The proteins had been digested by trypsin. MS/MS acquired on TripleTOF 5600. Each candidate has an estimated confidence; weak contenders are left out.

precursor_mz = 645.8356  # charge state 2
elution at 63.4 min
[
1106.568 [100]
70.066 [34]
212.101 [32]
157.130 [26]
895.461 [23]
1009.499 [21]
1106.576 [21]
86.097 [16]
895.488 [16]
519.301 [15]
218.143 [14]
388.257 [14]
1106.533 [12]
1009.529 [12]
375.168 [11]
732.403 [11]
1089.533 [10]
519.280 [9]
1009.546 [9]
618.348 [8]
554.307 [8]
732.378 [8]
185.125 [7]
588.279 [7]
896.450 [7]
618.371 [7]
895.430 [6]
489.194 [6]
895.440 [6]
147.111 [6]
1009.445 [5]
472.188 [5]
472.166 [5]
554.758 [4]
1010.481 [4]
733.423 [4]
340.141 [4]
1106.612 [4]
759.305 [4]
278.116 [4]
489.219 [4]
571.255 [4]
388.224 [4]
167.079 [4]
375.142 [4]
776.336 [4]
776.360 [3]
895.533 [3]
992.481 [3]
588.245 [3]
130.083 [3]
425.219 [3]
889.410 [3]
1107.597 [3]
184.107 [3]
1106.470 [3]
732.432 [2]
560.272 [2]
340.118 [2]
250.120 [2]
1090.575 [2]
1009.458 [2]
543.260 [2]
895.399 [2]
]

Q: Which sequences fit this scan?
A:
1. AIPNYNVMGIAK (confidence 99%)

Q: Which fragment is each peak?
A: 147.111 y1 | 218.143 y2 | 388.257 y4 | 519.301 y5 | 618.371 y6 | 732.403 y7 | 895.461 y8 | 1009.499 y9 | 1106.568 y10 | 185.125 b2 | 130.083 y1-NH3 | 992.481 y9-NH3 | 1089.533 y10-NH3 | 157.130 a2 | 184.107 internal PN-CO | 212.101 internal PN | 250.120 internal NY-CO | 278.116 internal NY | 375.168 internal PNY | 588.279 internal PNYNV | 70.066 immonium P | 86.097 immonium L/I | 896.450 y8 isotope

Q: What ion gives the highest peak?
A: What appears at m/z 1106.568 is y10, namely the last 10 residues (PNYNVMGIAK), charge 1+.